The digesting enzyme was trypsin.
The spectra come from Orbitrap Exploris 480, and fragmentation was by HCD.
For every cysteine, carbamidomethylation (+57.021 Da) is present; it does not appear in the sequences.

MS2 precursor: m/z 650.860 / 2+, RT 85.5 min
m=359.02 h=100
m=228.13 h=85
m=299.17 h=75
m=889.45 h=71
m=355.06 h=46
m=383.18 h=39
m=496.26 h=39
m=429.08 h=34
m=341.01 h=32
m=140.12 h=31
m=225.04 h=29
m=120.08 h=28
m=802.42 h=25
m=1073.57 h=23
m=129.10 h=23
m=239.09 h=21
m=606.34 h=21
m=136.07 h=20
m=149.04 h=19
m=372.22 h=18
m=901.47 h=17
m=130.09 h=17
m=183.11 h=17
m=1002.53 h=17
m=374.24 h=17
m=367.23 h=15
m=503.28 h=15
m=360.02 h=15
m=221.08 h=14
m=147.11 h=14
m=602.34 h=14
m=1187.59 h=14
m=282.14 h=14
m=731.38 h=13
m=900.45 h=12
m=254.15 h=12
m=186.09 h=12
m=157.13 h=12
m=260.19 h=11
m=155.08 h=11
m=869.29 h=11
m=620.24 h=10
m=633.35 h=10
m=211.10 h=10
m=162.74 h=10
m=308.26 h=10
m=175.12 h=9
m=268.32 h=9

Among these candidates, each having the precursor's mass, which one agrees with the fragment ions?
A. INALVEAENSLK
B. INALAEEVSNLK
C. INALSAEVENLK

(C)
Tally of matched b and y ions: 6 for A, 7 for B and 11 for C.

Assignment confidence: confident
Interpreted peaks: 129.10 y_1-H2O+ | 130.09 y_1-NH3+ | 147.11 y_1+ | 211.10 b_2-NH3+ | 228.13 b_2+ | 260.19 y_2+ | 282.14 b_3-NH3+ | 299.17 b_3+ | 374.24 y_3+ | 503.28 y_4+ | 602.34 y_5+ | 731.38 y_6+ | 802.42 y_7+ | 889.45 y_8+ | 1002.53 y_9+ | 1073.57 y_10+ | 1187.59 y_11+